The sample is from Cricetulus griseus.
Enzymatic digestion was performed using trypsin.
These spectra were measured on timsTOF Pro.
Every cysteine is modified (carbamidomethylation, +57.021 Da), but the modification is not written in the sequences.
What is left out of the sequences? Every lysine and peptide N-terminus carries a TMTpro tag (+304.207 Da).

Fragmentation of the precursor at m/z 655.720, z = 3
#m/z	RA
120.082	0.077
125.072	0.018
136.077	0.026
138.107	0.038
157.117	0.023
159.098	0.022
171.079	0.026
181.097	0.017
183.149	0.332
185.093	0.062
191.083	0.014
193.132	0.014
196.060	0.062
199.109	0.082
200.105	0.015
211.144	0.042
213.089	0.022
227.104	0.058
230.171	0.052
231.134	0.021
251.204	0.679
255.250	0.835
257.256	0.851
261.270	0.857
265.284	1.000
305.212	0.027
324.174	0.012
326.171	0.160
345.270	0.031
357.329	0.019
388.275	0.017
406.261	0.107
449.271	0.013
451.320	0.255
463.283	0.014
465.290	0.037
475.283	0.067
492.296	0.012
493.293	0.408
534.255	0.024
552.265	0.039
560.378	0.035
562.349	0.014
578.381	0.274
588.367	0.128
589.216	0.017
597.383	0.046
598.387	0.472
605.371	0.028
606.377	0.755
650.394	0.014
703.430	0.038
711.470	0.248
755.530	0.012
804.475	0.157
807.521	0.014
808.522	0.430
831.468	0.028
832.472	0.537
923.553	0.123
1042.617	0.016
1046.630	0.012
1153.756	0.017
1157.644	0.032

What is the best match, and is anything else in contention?
- TSIPEPIDPLFK | 0.99

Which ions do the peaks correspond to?
606.377 = b3, 832.472 = b5, 598.387 = y2, 808.522 = y4, 493.293 = b2, 183.149 = int(IP-CO), 578.381 = a3, 451.320 = y1, 711.470 = y3, 326.171 = int(PID), 804.475 = a5, 588.367 = b3-H2O, 923.553 = y5, 406.261 = b1, 199.109 = int(PE-CO), 120.082 = imm. F, 475.283 = b2-H2O, 227.104 = int(PE), 211.144 = int(IP), 552.265 = int(PEPID), 703.430 = b4, 1157.644 = b8, 305.212 = tag ion, 1042.617 = b7

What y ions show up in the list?
y1, y2, y3, y4 and y5.